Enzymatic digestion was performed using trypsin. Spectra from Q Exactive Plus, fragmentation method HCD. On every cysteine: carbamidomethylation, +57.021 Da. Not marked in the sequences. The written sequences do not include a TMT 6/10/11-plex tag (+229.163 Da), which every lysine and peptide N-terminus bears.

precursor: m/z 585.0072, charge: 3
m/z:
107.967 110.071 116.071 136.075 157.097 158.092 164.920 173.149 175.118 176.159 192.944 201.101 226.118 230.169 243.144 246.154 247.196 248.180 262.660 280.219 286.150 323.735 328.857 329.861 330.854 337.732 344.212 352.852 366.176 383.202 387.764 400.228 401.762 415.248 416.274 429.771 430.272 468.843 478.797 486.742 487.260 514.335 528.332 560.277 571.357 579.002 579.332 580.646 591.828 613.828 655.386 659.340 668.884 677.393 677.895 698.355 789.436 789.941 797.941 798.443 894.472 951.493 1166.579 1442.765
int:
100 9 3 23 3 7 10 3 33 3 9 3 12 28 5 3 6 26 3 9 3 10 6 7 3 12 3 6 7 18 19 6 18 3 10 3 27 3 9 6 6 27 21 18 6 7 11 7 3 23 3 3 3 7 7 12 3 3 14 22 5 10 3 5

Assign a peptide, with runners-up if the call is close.
KSQGPVNPSPQR
Assignment confidence: very strong

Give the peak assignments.
y1+: 175.118
y3+: 400.228
y4+: 487.260
y6+: 698.355
y8+: 894.472
y9+: 951.493
y11+: 1166.579
b2++: 337.732
b3++: 401.762
b4++: 430.272
b5++: 478.797
b6++: 528.332
b9++: 677.393
b11++: 789.941
y1-NH3+: 158.092
y2-NH3+: 286.150
y3-NH3+: 383.202
b9-NH3++: 668.884
prec-H2O+++: 579.002
prec-NH3+++: 579.332
intact tag: 230.169
b9++ M+1: 677.895

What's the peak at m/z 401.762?
mz=401.762; ion=b3++; description=the first 3 residues (KSQ), charge 2+

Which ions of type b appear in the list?
b2, b3, b4, b5, b6, b9 and b11.